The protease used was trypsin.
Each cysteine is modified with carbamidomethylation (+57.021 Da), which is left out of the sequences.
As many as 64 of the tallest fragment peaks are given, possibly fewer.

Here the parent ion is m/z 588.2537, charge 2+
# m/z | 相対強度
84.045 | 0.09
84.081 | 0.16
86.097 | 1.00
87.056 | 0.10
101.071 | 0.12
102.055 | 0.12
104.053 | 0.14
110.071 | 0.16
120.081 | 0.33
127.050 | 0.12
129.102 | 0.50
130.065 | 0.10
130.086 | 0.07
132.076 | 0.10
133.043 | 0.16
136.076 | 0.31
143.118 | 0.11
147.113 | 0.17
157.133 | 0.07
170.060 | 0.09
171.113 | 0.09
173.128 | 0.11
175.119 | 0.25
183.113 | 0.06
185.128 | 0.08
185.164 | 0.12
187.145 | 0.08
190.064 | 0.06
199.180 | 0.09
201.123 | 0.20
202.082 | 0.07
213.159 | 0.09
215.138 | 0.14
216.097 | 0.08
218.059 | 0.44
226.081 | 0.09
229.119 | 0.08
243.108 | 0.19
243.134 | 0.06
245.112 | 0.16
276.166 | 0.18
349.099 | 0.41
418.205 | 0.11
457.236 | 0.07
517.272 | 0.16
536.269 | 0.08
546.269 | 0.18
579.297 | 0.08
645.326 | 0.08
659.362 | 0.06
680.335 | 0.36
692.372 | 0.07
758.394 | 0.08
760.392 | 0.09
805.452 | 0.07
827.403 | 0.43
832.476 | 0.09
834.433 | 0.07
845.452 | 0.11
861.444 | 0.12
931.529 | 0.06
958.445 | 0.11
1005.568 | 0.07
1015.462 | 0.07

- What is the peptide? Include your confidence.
  - CGMYFVNER (prob. 95%)
- CGMFYVNER (prob. 5%)
Two adjacent residues could be the other way round.

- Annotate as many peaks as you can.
  84.045  E-H2O immonium
87.056  N immonium
102.055  E immonium
104.053  M immonium
120.081  F immonium
133.043  a_1
136.076  Y immonium
175.119  y_1
190.064  a_2
218.059  b_2
349.099  b_3
418.205  y_3
517.272  y_4
827.403  y_6
958.445  y_7
1015.462  y_8